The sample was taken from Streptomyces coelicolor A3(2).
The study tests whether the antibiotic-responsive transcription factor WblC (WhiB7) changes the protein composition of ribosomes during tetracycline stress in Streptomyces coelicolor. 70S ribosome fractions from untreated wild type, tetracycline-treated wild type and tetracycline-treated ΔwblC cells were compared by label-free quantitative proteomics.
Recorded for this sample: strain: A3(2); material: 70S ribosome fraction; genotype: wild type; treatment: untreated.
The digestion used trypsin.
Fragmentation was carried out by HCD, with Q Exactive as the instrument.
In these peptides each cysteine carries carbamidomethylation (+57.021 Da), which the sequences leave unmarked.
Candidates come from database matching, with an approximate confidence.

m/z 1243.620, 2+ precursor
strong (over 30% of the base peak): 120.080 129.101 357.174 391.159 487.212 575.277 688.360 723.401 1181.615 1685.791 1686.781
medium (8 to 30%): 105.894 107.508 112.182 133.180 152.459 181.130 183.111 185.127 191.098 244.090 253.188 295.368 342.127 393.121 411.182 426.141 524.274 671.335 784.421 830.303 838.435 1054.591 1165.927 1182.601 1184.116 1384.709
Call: ALFNELLPEDYPFVDYEVGKK
Match confidence: 0.90
Calculated mass: 2485.2417 Da
Explained intensity: 59%
Cleavages seen: 7 of 20
Taxon: Streptomyces coelicolor
Neutral mass: 2485.225 Da
Order not shown by the fragments: A1-L2, F3-E5, P8-Y11, P12-V14, Y16-K21
Peak identities: 723.401 -> y6; 838.435 -> y7; 1181.615 -> y10; 1685.791 -> y14; 185.127 -> b2; 575.277 -> b5; 688.360 -> b6; 129.101 -> y1-H2O; 671.335 -> b6-NH3; 784.421 -> b7-NH3; 342.127 -> internal PED; 357.174 -> internal NEL; 391.159 -> internal FNE; 120.080 -> Imm-F; 1686.781 -> y14 iso1